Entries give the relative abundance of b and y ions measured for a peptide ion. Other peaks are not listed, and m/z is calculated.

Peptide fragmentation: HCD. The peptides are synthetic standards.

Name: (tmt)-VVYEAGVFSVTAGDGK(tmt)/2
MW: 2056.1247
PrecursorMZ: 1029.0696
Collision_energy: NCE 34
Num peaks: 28
329.239 54 b1
376.276 33 y1
428.307 49 b2
433.297 100 y2
548.324 7 y3
591.370 21 b3
605.346 21 y4
676.383 18 y5
720.413 42 b4
777.430 30 y6
791.450 30 b5
848.472 34 b6
876.499 10 y7
947.540 34 b7
963.531 20 y8
1094.608 21 b8
1110.599 25 y9
1181.640 8 b9
1209.668 5 y10
1266.689 15 y11
1280.709 5 b10
1337.726 18 y12
1381.756 4 b11
1466.769 9 y13
1624.842 12 b14
1629.832 12 y14
1681.864 5 b15
1728.901 7 y15

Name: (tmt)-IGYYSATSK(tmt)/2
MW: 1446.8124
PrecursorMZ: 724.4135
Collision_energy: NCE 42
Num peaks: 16
343.254 90 b1
376.276 62 y1
400.276 100 b2
463.308 53 y2
563.339 58 b3
564.355 50 y3
635.393 23 y4
722.425 32 y5
726.402 25 b4
813.434 25 b5
884.472 13 b6
885.488 23 y6
985.519 7 b7
1048.551 4 y7
1072.551 3 b8
1105.573 17 y8

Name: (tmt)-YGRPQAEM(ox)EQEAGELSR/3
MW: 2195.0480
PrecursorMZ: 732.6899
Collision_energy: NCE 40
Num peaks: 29
175.119 90 y1
262.151 18 y2
303.682 24 b3^2
352.208 15 b4^2
375.235 62 y3
393.234 20 b1
416.237 12 b5^2
450.255 15 b2
451.756 10 b6^2
504.278 9 y4
516.277 45 b7^2
561.299 40 y5
589.795 10 b8^2
606.356 11 b3
632.336 100 y6
654.316 12 b9^2
703.409 11 b4
718.346 12 b10^2
761.379 45 y7
782.867 15 b11^2
818.385 5 b12^2
831.467 2 b5
846.896 11 b13^2
889.437 50 y8
911.417 9 b14^2
1011.475 2 b16^2
1018.480 43 y9
1031.547 8 b7
1365.595 3 y12

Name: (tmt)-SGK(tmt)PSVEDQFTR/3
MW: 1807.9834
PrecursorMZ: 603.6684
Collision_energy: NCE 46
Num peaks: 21
175.119 64 y1
276.167 11 y2
317.202 17 b1
366.244 25 b3^2
374.224 13 b2
414.771 1 b4^2
423.235 10 y3
458.287 31 b5^2
507.821 21 b6^2
551.294 100 y4
572.342 24 b7^2
629.856 67 b8^2
666.321 19 y5
693.885 7 b9^2
731.482 5 b3
746.901 2 y11^2
795.363 7 y6
894.432 6 y7
981.464 8 y8
1078.516 34 y9
1258.704 2 b8

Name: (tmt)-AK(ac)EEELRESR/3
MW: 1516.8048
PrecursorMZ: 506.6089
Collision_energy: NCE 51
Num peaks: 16
175.119 66 y1
262.151 100 y2
274.151 6 y4^2
300.681 1 b3^2
301.207 56 b1
330.693 31 y5^2
391.194 25 y3
395.214 5 y6^2
459.736 3 y7^2
471.313 52 b2
486.266 3 b6^2
600.355 31 b3
609.310 3 y9^2
672.354 1 b9^2
729.398 15 b4
858.441 9 b5

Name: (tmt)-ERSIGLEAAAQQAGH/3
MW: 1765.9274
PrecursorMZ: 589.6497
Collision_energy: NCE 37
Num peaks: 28
156.077 100 y1
213.098 49 y2
258.161 2 b2^2
284.135 16 y3
301.677 2 b3^2
359.213 2 b1
386.729 2 b5^2
412.194 2 y4
443.271 5 b6^2
507.793 30 b7^2
515.314 1 b2
543.311 37 b8^2
578.830 66 b9^2
611.290 2 y6
614.348 53 b10^2
678.378 52 b11^2
682.327 3 y7
742.407 34 b12^2
753.364 3 y8
772.451 2 b5
777.925 11 b13^2
806.436 14 b14^2
885.536 1 b6
1014.578 5 b7
1085.615 5 b8
1156.652 6 b9
1227.689 10 b10
1355.748 7 b11

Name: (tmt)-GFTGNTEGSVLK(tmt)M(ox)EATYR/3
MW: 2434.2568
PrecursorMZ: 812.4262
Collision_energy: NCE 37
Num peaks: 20
175.119 100 y1
287.192 43 b1
338.182 23 y2
434.260 38 b2
439.230 11 y3
510.267 64 y4
535.308 34 b3
592.329 23 b4
639.310 20 y5
678.381 12 y9^2
706.372 49 b5
750.408 12 y11^2
807.420 69 b6
825.467 46 b12^2
936.462 34 b7
993.484 14 b8
999.024 5 b15^2
1080.516 22 b9
1179.584 11 b10
1292.668 8 b11

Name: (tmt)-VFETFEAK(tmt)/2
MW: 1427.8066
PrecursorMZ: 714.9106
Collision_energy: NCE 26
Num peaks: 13
329.239 100 b1
376.276 31 y1
447.313 60 y2
476.307 30 b2
576.355 24 y3
605.350 49 b3
723.424 25 y4
824.472 54 y5
853.466 16 b5
953.514 28 y6
982.508 43 b6
1053.545 16 b7
1100.583 90 y7